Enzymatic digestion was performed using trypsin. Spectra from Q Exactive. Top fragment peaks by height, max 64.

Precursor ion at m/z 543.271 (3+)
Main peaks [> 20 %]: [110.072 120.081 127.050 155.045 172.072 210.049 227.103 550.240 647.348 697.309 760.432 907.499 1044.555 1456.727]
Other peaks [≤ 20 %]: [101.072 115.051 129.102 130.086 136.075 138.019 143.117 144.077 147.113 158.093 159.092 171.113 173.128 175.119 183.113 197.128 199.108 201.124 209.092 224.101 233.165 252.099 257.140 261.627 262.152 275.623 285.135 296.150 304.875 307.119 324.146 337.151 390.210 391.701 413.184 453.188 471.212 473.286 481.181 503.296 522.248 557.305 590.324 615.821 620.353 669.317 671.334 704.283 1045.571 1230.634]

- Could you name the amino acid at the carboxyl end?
  Arginine, i.e. R.

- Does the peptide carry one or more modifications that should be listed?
  The answer is no.

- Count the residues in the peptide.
  14 residues.

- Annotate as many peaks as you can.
  175.119 = y1 +R; 262.152 = y2 +S; 390.210 = y3 +Q; 503.296 = y4 +L; 590.324 = y5 +S; 647.348 = y6 +G; 760.432 = y7 +I; 907.499 = y8 +F; 1044.555 = y9 +H; 1230.634 = y10 +W; 615.821 = y10^2+; 1456.727 = y12 +PE; 172.072 = b2 +GN; 158.093 = y1-NH3; 671.334 = y11-H2O^2+; 155.045 = b2-NH3; 252.099 = b3-NH3; 704.283 = b6-NH3; 144.077 = a2; 143.117 = internal IG-CO; 171.113 = internal IG; 173.128 = internal SL-CO; 183.113 = internal SL-H2O; 199.108 = internal PE-CO; 201.124 = internal SL; 209.092 = internal PE-H2O; 227.103 = internal PE; 257.140 = internal HF-CO; 285.135 = internal HF; 296.150 = internal WH-CO; 324.146 = internal WH; 413.184 = internal PEW; 453.188 = internal EWH; 471.212 = internal WHF; 550.240 = internal PEWH; 697.309 = internal PEWHF; 101.072 = immonium Q; 110.072 = immonium H; 120.081 = immonium F; 159.092 = immonium W

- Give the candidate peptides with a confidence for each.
  GNPEWHFIGSLQSR (prob. 0.99)

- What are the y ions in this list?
  y1, y2, y3, y4, y5, y6, y7, y8, y9, y10 and y12.

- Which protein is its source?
  Pyridoxal phosphate homeostasis protein (ylmE, O31727), residues 70 to 83.

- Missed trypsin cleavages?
  No.

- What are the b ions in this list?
  b2.